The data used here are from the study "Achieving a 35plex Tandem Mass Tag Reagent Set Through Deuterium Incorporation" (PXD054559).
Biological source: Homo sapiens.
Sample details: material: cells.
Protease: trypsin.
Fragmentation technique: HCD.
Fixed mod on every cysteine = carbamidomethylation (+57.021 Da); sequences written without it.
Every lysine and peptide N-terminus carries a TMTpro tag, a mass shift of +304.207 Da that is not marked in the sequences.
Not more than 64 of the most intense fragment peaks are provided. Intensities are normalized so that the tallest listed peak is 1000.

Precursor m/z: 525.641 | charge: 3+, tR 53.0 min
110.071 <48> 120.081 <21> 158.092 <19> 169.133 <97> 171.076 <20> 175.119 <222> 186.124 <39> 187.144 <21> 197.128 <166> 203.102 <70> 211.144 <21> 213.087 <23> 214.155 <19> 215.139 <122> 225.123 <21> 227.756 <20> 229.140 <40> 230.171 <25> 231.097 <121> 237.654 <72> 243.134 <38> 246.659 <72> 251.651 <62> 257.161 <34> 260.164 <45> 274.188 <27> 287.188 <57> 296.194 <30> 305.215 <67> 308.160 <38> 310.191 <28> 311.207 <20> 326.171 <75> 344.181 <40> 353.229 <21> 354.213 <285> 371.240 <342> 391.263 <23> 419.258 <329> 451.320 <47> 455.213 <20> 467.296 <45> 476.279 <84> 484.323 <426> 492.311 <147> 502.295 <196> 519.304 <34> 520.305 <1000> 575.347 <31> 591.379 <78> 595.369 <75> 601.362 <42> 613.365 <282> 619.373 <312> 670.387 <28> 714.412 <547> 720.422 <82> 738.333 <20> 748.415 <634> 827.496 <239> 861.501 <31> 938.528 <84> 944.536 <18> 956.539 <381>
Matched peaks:
158.092,y1-NH3
169.133,int. PV-CO
175.119,y1
186.124,y3++
187.144,int. IT-CO
197.128,int. PV
203.102,int. TE-CO
211.144,int. LP
213.087,int. TE-H2O
215.139,int. IT
225.123,int. EI-H2O
231.097,int. TE
243.134,int. EI
257.161,y2-NH3
274.188,y2
305.215,whole tag
326.171,int. EIT-H2O
344.181,int. EIT
353.229,y3-H2O
354.213,y3-NH3
371.240,y3
391.263,a1
419.258,b1
467.296,y4-NH3
484.323,y4
492.311,a2
502.295,b2-H2O
519.304,y9-H2O++
520.305,b2
591.379,a3
601.362,b3-H2O
613.365,y5
619.373,b3
714.412,y6
720.422,a4
748.415,b4
827.496,y7
861.501,b5
938.528,y8-H2O
944.536,b6-H2O
956.539,y8
Best hit: NTVEITELPVR (confident)
Modifications: only the fixed ones
Molecular formula: C63[13C]7H120N16[15N]2O22
Calculated monoisotopic mass: 1573.9000 Da
Intensity explained: 88%
Protein's organism: Homo sapiens
Order not shown by the fragments: none